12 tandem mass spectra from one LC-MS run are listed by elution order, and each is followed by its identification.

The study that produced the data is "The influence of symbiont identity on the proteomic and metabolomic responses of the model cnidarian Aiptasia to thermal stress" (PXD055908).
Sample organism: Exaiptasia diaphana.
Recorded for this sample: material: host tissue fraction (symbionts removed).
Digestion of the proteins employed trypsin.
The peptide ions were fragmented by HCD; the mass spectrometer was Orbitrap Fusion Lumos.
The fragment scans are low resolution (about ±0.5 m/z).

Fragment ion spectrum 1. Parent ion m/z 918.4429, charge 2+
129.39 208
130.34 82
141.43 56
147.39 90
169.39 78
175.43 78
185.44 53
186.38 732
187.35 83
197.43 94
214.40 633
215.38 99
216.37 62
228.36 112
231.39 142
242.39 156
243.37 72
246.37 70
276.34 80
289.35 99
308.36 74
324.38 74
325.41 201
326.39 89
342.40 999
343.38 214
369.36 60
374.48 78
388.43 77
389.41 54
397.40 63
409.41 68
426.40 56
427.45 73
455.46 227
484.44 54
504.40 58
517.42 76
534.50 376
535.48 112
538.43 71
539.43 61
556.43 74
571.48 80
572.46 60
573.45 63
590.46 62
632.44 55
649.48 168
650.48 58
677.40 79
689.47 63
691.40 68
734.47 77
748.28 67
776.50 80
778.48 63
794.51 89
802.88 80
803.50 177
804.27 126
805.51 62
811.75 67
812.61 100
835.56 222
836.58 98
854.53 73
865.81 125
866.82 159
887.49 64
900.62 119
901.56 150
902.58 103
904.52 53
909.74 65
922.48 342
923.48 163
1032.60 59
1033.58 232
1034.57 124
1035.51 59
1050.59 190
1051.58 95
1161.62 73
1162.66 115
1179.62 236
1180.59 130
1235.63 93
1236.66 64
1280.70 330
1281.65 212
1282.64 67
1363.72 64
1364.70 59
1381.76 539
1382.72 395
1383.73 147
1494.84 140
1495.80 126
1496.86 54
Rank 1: NVQITTEQSGEDC(+57.02)KVK (very high)
Theoretical neutral mass: 1834.8731 Da; Precursor mass error: -1.0 ppm; Measured neutral mass: 1834.871 Da
Peak assignments: {"y1": 147.39, "a2": 186.38, "b2": 214.40, "y2-H2O": 228.36, "y2": 246.37, "b3-H2O": 324.38, "b3-NH3": 325.41, "b3": 342.40, "y3": 374.48, "a4": 427.45, "b4": 455.46, "y4-NH3": 517.42, "y4": 534.50, "y4 M+1": 535.48, "b5-H2O": 538.43, "b5": 556.43, "y10 2+": 590.46, "y5": 649.48, "y5 M+1": 650.48, "y6": 778.48, "y7": 835.56, "y7 M+1": 836.58, "y8-H2O": 904.52, "precursor-H2O 2+": 909.74, "y8": 922.48, "y8 M+1": 923.48, "y9-H2O": 1032.60, "y9-NH3": 1033.58, "y9-NH3 M+1": 1034.57, "y9": 1050.59, "y9 M+1": 1051.58, "y10-H2O": 1161.62, "y10-NH3": 1162.66, "y10": 1179.62, "y10 M+1": 1180.59, "y11": 1280.70, "y11 M+1": 1281.65, "y12-H2O": 1363.72, "y12": 1381.76, "y12 M+1": 1382.72, "y13": 1494.84, "y13 M+1": 1495.80}

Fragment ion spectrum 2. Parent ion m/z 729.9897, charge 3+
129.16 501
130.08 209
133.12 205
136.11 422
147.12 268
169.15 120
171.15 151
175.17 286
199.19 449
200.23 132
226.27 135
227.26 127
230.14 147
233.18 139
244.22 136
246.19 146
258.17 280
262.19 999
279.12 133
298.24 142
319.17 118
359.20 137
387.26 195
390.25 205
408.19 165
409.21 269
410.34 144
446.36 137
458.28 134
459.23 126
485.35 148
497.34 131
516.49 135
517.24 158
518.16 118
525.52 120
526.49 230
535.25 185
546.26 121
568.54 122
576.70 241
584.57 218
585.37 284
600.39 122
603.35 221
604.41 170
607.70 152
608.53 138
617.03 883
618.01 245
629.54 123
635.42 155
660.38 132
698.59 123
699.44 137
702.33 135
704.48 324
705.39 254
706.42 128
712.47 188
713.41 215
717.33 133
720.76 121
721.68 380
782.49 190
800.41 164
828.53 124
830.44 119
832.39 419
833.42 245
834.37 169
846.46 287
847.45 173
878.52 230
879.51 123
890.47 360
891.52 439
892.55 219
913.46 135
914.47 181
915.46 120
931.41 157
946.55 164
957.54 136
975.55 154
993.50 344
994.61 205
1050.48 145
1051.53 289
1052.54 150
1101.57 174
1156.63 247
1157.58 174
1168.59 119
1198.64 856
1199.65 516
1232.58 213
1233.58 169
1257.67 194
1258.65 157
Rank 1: TPVC(+57.02)GSDDVTYDNEC(+57.02)SLKK (very high)
Theoretical neutral mass: 2186.9460 Da; Precursor mass error: +0.6 ppm; Measured neutral mass: 2186.947 Da
Peak assignments: {"y1-H2O": 129.16, "Imm-Y": 136.11, "y1": 147.12, "a2": 171.15, "b2": 199.19, "b3": 298.24, "b4": 458.28, "y8 2+ or b5-H2O": 497.34, "y10 2+": 629.54, "y5": 635.42, "b7": 717.33, "b8": 832.39, "b8 M+1": 833.42, "y7": 878.52, "y7 M+1": 879.51, "b9-H2O": 913.46, "b9": 931.41, "b17 2+": 957.54, "y8-H2O": 975.55, "y8": 993.50, "y8 M+1": 994.61, "y9": 1156.63, "y9 M+1": 1157.58, "y10": 1257.67, "y10 M+1": 1258.65}

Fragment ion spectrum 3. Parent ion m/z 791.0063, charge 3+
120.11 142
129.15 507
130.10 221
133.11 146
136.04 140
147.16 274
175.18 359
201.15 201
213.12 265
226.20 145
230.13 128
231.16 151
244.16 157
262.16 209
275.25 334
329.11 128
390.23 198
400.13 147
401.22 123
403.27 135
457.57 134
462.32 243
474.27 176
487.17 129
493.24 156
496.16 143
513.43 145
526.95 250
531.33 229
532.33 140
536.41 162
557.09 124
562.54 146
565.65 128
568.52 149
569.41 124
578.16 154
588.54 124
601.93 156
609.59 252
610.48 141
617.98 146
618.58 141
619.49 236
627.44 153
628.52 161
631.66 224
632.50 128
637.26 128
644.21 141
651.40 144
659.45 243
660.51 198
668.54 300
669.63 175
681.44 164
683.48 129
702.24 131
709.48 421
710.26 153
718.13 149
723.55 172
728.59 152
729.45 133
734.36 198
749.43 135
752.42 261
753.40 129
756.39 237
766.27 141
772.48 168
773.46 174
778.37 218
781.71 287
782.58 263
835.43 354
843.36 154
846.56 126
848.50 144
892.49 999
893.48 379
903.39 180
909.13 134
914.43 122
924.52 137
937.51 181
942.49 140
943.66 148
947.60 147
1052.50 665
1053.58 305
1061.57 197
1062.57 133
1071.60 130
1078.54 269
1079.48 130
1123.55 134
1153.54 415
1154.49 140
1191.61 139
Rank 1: (+42.01)-ATKHEFSVEM(+15.99)TC(+57.02)GGC(+57.02)SGAVER (high) or ATK(+42.01)HEFSVEM(+15.99)TC(+57.02)GGC(+57.02)SGAVER (very low)
Localization is not certain.
Theoretical neutral mass: 2370.0039 Da; Precursor mass error: -2.9 ppm; Measured neutral mass: 2369.997 Da
Peak assignments for the leading candidate: {"Imm-F": 120.11, "y1": 175.18, "y3": 403.27, "b4-H2O": 462.32, "y4": 474.27, "y10 2+": 526.95, "y5": 531.33, "b9 2+": 536.41, "b6": 756.39, "y7": 778.37, "y8": 835.43, "b7": 843.36, "y9": 892.49, "y9 M+1": 893.48, "b8-H2O": 924.52, "b8": 942.49, "y10": 1052.50, "y10 M+1": 1053.58, "b9": 1071.60, "y11": 1153.54, "y11 M+1": 1154.49}

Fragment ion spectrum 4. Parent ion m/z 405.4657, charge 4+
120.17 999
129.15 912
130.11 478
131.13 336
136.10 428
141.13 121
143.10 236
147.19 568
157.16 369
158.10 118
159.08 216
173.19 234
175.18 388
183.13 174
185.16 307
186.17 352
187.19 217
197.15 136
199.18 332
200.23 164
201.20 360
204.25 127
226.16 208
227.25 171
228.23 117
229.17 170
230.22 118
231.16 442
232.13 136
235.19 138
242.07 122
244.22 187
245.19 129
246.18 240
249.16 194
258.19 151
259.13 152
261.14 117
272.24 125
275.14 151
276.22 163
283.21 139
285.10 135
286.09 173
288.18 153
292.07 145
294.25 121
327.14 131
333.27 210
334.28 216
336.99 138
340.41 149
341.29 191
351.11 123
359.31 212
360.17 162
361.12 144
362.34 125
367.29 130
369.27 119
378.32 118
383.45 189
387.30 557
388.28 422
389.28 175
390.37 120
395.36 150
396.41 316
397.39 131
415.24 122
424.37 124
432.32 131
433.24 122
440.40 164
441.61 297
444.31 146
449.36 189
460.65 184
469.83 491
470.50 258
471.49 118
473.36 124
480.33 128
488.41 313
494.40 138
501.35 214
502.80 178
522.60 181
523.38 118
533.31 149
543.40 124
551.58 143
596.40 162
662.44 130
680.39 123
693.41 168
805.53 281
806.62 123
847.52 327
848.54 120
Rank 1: LSAEDKKPFDELAR (very high)
Theoretical neutral mass: 1617.8362 Da; Precursor mass error: -1.6 ppm; Measured neutral mass: 1617.834 Da
Peak assignments: {"Imm-F": 120.17, "y1-H2O": 157.16, "a2": 173.19, "y1": 175.18, "b2": 201.20, "y2-NH3": 229.17, "a3": 244.22, "y2": 246.18, "b3": 272.24, "y3-H2O": 341.29, "y3": 359.31, "y7 2+": 424.37, "y4 or y8 2+": 488.41, "y7": 847.52, "y7 M+1": 848.54}

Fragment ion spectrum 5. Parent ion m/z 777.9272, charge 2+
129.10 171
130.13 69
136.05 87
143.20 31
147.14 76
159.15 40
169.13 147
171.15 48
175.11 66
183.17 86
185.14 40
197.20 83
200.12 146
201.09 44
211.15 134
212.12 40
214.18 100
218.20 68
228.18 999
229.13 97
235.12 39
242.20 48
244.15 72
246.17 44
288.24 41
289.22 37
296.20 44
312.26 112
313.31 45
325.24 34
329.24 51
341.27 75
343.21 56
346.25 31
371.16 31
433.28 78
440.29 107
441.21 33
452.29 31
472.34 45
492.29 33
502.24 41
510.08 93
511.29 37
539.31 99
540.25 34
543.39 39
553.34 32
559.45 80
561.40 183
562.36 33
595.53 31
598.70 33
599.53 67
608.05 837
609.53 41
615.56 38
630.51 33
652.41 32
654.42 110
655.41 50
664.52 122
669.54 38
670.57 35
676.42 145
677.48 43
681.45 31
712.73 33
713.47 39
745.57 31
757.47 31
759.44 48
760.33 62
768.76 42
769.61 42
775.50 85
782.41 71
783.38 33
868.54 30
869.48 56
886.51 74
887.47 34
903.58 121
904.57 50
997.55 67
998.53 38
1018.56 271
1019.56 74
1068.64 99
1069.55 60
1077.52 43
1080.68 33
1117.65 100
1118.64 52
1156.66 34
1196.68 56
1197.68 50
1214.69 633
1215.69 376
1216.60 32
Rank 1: LNIPVDQVDKSQAK (very high)
Theoretical neutral mass: 1553.8413 Da; Precursor mass error: -0.9 ppm; Measured neutral mass: 1553.840 Da
Peak assignments: {"y1-H2O": 129.10, "y1": 147.14, "a2 or y2-H2O": 200.12, "b2-NH3": 211.15, "y2": 218.20, "b2": 228.18, "y3-NH3": 329.24, "b3": 341.27, "y3": 346.25, "y4": 433.28, "y9 2+": 510.08, "y5-H2O": 543.39, "y5": 561.40, "y5 M+1": 562.36, "y11 2+": 608.05, "b6": 652.41, "y12 2+": 664.52, "y6": 676.42, "y6 M+1": 677.48, "y7-H2O": 757.47, "y7": 775.50, "y8-NH3": 886.51, "y8-NH3 M+1": 887.47, "y8": 903.58, "y8 M+1": 904.57, "y9": 1018.56, "y9 M+1": 1019.56, "y10": 1117.65, "y10 M+1": 1118.64, "y11-H2O": 1196.68, "y11": 1214.69, "y11 M+1": 1215.69}

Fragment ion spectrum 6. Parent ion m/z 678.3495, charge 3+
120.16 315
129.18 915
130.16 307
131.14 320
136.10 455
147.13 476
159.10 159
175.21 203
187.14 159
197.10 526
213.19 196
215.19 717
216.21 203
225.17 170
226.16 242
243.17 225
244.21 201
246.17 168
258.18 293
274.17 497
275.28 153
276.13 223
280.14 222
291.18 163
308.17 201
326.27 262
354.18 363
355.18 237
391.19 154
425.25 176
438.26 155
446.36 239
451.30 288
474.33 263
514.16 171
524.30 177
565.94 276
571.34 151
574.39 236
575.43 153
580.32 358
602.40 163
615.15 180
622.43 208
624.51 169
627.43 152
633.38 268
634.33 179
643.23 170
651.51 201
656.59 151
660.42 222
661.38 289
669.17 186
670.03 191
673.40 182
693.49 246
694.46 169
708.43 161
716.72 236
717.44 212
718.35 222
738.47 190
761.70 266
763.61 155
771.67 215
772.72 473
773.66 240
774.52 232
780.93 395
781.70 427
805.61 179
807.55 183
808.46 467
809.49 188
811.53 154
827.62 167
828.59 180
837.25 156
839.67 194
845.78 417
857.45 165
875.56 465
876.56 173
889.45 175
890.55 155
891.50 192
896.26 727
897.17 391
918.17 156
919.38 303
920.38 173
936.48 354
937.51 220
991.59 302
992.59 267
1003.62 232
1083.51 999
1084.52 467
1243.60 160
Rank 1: ELTEQNDSLKTTVQGLEK (very high)
Theoretical neutral mass: 2032.0324 Da; Precursor mass error: -2.8 ppm; Measured neutral mass: 2032.027 Da
Peak assignments: {"y1-H2O": 129.18, "y1": 147.13, "a2": 215.19, "b2-H2O": 225.17, "b2": 243.17, "y2-H2O": 258.18, "y2": 276.13, "y4": 446.36, "y5": 574.39, "y11 2+": 602.40, "y6": 673.40, "y14 2+": 780.93, "y15 2+": 845.78, "y8-H2O": 857.45, "y8": 875.56, "y8 M+1": 876.56, "y16 2+": 896.26, "y9": 1003.62}

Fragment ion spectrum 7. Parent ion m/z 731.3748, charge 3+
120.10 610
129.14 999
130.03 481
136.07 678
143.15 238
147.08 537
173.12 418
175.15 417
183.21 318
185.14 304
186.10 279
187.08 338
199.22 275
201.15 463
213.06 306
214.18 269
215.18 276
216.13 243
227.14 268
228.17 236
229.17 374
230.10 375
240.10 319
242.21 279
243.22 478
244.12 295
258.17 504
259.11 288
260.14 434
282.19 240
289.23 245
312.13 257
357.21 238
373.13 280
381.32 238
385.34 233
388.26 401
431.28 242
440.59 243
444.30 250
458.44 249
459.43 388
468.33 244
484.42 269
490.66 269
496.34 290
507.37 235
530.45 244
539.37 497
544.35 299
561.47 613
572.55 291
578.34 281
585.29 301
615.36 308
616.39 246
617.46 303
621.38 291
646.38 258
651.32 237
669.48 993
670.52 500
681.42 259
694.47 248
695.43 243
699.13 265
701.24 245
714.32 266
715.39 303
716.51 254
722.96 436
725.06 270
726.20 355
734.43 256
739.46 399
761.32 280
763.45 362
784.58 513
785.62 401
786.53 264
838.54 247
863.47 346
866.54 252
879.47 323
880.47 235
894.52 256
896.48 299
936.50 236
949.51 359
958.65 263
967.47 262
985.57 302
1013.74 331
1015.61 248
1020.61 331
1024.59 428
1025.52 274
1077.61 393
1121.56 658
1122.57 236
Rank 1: MQQNLHQISDNVDPLAVAAK (very high)
Theoretical neutral mass: 2191.1056 Da; Precursor mass error: -1.4 ppm; Measured neutral mass: 2191.103 Da
Peak assignments: {"y1-H2O": 129.14, "y1": 147.08, "b2-H2O": 242.21, "b2": 260.14, "y3": 289.23, "y4 or b3": 388.26, "y5": 459.43, "y6": 572.55, "b5": 615.36, "y7": 669.48, "y7 M+1": 670.52, "b6-H2O": 734.43, "y8": 784.58, "y9-NH3": 866.54, "y18 2+": 967.47}

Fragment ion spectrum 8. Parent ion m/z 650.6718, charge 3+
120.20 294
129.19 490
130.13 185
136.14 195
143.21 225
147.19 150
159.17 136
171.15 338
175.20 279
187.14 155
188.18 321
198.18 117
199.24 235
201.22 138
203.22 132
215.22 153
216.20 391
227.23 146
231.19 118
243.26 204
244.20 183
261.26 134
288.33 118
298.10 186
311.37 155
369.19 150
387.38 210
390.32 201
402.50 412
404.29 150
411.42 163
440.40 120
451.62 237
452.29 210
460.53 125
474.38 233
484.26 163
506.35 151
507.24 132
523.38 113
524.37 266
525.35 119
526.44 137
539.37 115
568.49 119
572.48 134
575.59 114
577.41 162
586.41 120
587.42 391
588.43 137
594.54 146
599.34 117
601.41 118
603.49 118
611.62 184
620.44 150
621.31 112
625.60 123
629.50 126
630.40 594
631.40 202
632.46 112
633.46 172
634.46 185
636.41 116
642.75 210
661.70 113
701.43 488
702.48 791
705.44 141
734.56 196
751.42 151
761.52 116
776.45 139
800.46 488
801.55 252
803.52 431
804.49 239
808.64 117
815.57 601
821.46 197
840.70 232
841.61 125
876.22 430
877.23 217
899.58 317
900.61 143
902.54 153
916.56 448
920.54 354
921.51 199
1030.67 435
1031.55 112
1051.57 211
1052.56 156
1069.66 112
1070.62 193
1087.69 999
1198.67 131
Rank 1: HIEGSPISVMVVAPEAADK (very high)
Theoretical neutral mass: 1948.9928 Da; Precursor mass error: +0.4 ppm; Measured neutral mass: 1948.994 Da
Peak assignments: {"y1-H2O": 129.19, "y1": 147.19, "b6 2+": 311.37, "y4": 404.29, "b8 2+": 411.42, "b5-H2O": 506.35, "b5": 524.37, "b5 M+1": 525.35, "b10 2+": 526.44, "b12 2+": 625.60, "y6": 630.40, "y6 M+1": 631.40, "y7": 701.43, "b7": 734.56, "y8": 800.46, "y8 M+1": 801.55, "b8-H2O": 803.52, "b8-H2O M+1": 804.49, "b8": 821.46, "y9": 899.58, "y9 M+1": 900.61, "b18 2+ or b9-H2O": 902.54, "b9": 920.54, "b9 M+1": 921.51, "y10": 1030.67, "y10 M+1": 1031.55, "b10": 1051.57, "b10 M+1": 1052.56}

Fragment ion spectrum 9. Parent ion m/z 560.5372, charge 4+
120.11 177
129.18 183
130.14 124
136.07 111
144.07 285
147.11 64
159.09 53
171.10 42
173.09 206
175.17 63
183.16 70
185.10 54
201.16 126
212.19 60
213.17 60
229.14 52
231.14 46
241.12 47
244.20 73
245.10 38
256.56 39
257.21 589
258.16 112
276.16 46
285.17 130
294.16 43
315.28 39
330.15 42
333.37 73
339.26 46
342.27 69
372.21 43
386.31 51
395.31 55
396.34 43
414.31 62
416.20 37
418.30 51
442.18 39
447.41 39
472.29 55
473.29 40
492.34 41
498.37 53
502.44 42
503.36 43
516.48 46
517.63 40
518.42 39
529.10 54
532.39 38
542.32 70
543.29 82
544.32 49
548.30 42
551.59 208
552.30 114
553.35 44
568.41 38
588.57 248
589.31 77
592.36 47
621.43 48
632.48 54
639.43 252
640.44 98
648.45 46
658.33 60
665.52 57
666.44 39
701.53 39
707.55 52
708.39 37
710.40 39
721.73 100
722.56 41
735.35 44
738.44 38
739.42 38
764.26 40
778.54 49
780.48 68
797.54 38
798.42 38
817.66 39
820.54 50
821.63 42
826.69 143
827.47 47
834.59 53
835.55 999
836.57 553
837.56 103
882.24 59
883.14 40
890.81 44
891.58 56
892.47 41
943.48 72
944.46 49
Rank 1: EETVEPIKWALYDFKNEK (very high)
Theoretical neutral mass: 2238.1208 Da; Precursor mass error: -0.5 ppm; Measured neutral mass: 2238.120 Da
Peak assignments: {"Imm-F": 120.11, "y1-H2O": 129.18, "Imm-Y": 136.07, "y1": 147.11, "Imm-W": 159.09, "y2": 276.16, "y13 3+": 551.59, "y11 2+ or b12-H2O 2+": 721.73, "b7": 798.42, "y13 2+": 826.69, "y7": 943.48, "y7 M+1": 944.46}

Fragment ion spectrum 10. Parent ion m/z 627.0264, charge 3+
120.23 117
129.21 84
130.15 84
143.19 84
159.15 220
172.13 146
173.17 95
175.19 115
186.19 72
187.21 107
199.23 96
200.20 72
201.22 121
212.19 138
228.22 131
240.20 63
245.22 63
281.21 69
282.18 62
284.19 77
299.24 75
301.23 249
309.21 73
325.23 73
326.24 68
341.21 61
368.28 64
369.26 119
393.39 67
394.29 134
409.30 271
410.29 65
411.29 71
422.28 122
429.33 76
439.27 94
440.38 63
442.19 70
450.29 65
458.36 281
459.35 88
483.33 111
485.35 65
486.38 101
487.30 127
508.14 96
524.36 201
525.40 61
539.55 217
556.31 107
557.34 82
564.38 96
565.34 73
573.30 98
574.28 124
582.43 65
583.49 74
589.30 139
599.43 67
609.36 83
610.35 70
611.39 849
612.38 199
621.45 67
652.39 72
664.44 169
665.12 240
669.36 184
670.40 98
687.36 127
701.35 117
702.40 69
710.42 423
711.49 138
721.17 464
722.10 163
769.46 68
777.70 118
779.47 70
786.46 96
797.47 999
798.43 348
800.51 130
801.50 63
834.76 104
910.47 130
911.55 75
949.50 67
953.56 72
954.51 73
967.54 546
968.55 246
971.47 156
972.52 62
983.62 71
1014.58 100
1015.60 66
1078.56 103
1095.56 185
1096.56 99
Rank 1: GGPNIISLLDVVKDPVSR (very high)
Theoretical neutral mass: 1878.0575 Da; Precursor mass error: -0.0 ppm; Measured neutral mass: 1878.057 Da
Peak assignments: {"y1": 175.19, "b3": 212.19, "y2-NH3": 245.22, "b4-NH3": 309.21, "b5-NH3": 422.28, "b5": 439.27, "y8 2+": 450.29, "y4": 458.36, "y4 M+1": 459.35, "y9 2+": 508.14, "y10 2+": 564.38, "y5": 573.30, "a7": 611.39, "y12 2+": 664.44, "y6": 701.35, "y6 M+1": 702.40, "y13 2+": 721.17, "y14 2+": 777.70, "y7": 800.51, "y7 M+1": 801.50, "y15 2+": 834.76, "y9": 1014.58, "y9 M+1": 1015.60}

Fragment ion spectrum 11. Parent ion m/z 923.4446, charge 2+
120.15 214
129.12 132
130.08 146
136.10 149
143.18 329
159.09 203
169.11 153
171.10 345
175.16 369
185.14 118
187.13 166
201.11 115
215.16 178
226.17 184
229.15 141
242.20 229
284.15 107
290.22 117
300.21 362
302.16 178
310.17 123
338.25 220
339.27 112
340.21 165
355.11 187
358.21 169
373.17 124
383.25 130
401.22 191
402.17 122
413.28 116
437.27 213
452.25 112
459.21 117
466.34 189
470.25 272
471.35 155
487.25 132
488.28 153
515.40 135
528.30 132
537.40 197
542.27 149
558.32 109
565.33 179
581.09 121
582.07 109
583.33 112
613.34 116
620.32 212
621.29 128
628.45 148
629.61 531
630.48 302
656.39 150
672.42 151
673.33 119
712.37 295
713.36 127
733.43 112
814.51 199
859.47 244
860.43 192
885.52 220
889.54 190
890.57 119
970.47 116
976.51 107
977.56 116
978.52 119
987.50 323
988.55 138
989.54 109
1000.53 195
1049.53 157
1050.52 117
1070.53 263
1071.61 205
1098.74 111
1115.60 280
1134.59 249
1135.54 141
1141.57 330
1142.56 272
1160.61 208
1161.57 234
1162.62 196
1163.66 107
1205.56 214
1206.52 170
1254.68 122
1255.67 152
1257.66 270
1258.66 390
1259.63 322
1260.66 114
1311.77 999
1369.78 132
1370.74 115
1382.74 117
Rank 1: AVELDLAM(+15.99)QFFQFDR (very high)
Theoretical neutral mass: 1844.8767 Da; Precursor mass error: -1.1 ppm; Measured neutral mass: 1844.875 Da
Peak assignments: {"Imm-F": 120.15, "a2": 143.18, "b2": 171.10, "y1": 175.16, "y2": 290.22, "b3": 300.21, "b4": 413.28, "y3": 437.27, "b5": 528.30, "y4": 565.33, "a6": 613.34, "y5 or b7": 712.37, "y6 or b8": 859.47, "b9-NH3 or y7-NH3": 970.47, "y7": 987.50, "y7 M+1": 988.55, "b10 or y8": 1134.59, "y9": 1205.56, "y9 M+1": 1206.52}

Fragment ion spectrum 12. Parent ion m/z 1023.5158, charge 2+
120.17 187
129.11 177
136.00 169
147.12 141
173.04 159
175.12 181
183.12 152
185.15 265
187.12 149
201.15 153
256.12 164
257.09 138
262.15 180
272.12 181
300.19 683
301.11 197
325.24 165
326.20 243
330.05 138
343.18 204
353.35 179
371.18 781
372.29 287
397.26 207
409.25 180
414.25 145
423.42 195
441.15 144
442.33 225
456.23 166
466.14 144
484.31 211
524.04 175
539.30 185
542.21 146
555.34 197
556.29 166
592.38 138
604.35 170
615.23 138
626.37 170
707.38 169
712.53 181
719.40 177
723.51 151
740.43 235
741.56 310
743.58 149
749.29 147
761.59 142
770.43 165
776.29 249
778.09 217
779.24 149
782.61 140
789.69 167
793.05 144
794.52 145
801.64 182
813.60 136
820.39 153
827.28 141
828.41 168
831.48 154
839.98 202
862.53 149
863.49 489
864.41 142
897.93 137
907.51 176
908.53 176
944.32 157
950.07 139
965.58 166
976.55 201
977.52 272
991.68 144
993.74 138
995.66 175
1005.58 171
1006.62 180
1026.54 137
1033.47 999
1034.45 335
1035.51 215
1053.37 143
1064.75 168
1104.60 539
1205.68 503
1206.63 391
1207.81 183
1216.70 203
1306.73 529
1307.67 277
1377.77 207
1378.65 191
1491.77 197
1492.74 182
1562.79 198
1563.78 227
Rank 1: DAIALANATTAGLSGYFFSR (very high)
Theoretical neutral mass: 2045.0218 Da; Precursor mass error: -2.3 ppm; Measured neutral mass: 2045.017 Da
Peak assignments: {"Imm-F": 120.17, "Imm-Y": 136.00, "y1": 175.12, "b2": 187.12, "y2": 262.15, "a3": 272.12, "b3": 300.19, "a4": 343.18, "b4-H2O": 353.35, "b4": 371.18, "y3": 409.25, "a5": 456.23, "b5": 484.31, "y4-NH3": 539.30, "b6": 555.34, "a8": 712.53, "y5": 719.40, "b8-NH3": 723.51, "b8": 740.43, "y6": 776.29, "y7": 863.49, "y7 M+1": 864.41, "y8": 976.55, "y9": 1033.47, "y9 M+1": 1034.45, "y10": 1104.60, "y11": 1205.68, "y11 M+1": 1206.63, "y12": 1306.73, "y12 M+1": 1307.67, "y13": 1377.77, "y13 M+1": 1378.65, "y14": 1491.77, "y14 M+1": 1492.74, "y15": 1562.79, "y15 M+1": 1563.78}